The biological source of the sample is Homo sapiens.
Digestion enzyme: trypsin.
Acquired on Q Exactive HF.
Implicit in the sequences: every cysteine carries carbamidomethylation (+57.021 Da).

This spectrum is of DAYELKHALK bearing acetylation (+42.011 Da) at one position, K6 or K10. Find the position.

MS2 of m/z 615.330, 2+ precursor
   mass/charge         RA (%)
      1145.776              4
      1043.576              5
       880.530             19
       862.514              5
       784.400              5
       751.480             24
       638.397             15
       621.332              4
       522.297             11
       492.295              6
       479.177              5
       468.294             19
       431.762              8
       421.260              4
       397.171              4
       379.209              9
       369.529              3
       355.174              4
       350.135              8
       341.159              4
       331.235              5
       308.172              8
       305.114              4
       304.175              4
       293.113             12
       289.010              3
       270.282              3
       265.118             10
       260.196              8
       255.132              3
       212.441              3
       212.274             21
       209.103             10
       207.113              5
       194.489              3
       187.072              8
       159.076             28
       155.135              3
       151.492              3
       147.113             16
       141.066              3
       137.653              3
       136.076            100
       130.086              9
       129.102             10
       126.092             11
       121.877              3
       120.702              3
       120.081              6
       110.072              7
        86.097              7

The signal assigned to y1 at 147.113, y2 at 260.196 and y4 at 468.294 is compatible with K6 and not with K10. Site assignment: K6 (DAYELK[Acetyl]HALK).

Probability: 99%
Ions assigned: 147.11 is y1 | 260.20 is y2 | 331.24 is y3 | 468.29 is y4 | 638.40 is y5 | 751.48 is y6 | 880.53 is y7 | 1043.58 is y8 | 522.30 is y8++ | 187.07 is b2 | 350.14 is b3 | 479.18 is b4 | 129.10 is y1-H2O | 130.09 is y1-NH3 | 862.51 is y7-H2O | 431.76 is y7-H2O++ | 159.08 is a2 | 209.10 is int(HA) | 265.12 is int(YE-CO) | 293.11 is int(YE) | 308.17 is int(K[Acetyl]H) | 379.21 is int(K[Acetyl]HA) | 492.30 is int(LK[Acetyl]HA) | 86.10 is immonium L/I | 110.07 is immonium H | 126.09 is immonium K(ac)-NH3 | 136.08 is immonium Y